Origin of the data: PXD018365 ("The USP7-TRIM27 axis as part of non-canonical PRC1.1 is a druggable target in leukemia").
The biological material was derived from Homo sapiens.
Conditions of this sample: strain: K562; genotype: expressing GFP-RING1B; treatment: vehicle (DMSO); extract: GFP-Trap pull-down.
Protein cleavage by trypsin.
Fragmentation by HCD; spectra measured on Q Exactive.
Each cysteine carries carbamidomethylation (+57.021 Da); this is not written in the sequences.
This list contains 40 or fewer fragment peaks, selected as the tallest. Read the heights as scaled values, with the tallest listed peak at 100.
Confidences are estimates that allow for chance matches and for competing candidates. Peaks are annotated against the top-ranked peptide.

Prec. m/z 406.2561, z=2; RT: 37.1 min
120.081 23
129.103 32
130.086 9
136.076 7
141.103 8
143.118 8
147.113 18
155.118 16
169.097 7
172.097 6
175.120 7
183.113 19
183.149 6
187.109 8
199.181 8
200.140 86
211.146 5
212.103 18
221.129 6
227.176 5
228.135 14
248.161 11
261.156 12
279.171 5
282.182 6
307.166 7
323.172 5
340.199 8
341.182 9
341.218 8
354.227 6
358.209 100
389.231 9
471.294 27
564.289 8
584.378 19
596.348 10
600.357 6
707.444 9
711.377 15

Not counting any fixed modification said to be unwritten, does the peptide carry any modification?
Modifications to report: none.

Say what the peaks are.
147.113 = y1; 261.156 = y2; 358.209 = y3; 471.294 = y4; 584.378 = y5; 228.135 = b2; 341.218 = b3; 129.103 = y1-H2O; 130.086 = y1-NH3; 340.199 = y3-H2O; 341.182 = y3-NH3; 200.140 = a2; 183.149 = internal LP-CO; 199.181 = internal LL-CO; 211.146 = internal LP; 212.103 = internal PN; 227.176 = internal LL

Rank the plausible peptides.
NLLLPNK (confidence 99%)

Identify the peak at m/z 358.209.
Ion y3 is the peak at m/z 358.209: the last 3 residues (PNK), charge 1+.

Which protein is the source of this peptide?
BCL-6 corepressor-like protein 1 (BCORL1, Q5H9F3), residues 1382 to 1388.